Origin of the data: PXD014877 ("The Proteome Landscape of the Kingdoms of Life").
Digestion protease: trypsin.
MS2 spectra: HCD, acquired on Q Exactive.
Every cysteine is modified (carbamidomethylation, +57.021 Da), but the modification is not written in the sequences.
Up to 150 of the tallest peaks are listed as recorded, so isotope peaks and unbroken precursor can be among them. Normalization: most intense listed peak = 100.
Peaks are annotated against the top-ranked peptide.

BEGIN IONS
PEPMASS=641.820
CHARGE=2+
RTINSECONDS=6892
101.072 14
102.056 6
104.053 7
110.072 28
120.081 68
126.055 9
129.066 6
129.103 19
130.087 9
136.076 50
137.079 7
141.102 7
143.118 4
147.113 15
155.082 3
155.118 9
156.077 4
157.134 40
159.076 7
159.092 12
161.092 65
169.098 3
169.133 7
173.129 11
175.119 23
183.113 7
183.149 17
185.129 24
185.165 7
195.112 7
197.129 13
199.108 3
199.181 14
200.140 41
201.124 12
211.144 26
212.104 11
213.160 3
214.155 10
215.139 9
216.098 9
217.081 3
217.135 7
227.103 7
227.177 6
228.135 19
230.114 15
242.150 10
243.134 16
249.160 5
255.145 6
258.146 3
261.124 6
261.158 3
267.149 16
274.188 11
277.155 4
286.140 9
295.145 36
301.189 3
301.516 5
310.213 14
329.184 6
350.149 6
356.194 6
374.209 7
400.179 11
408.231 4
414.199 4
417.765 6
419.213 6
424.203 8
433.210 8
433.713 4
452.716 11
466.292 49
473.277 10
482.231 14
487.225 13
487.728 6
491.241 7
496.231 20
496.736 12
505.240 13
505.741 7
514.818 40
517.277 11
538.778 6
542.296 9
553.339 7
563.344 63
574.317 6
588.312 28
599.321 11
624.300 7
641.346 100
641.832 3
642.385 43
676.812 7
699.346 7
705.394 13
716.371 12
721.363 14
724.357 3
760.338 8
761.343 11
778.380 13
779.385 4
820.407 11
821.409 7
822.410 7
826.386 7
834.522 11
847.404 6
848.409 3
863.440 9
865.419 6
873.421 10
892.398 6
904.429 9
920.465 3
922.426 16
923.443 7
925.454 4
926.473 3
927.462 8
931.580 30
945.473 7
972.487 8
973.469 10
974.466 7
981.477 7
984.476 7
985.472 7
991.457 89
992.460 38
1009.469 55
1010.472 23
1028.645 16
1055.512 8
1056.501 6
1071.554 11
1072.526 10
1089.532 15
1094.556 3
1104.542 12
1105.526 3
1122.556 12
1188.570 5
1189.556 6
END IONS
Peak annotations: b10-H2O (991.457), y2 (161.092), b10 (1009.469), imm Y (136.076), b10-H2O isotope (992.460), b2 (211.144), b10 isotope (1010.472), a2 (183.149), b9 (922.426), b6 (721.363), b7 (778.380), b11-H2O (1104.542), b11 (1122.556), b4 (473.277), b9-H2O (904.429), imm Y isotope (137.079), b3 (374.209), b10-CH4SO (945.473), imm M (104.053), a10 (981.477), b8 (865.419), b8-H2O (847.404), b5 (574.317), b3-H2O (356.194), int GSLA (329.184), b7 isotope (779.385), b8-H2O isotope (848.409), a11 (1094.556), int GSL (258.146)
Assignment: LPYVTM[+15.9949]GSGSLAA
Certainty: 0.99
Formula: C56H91N13O19S | Matched intensity: 26% | Backbone bonds with an ion: 10 of 12 | Observed mass: 1281.625 Da | Cleavage: one end was not made by the enzyme | Residues whose order the peaks leave open: L1-P2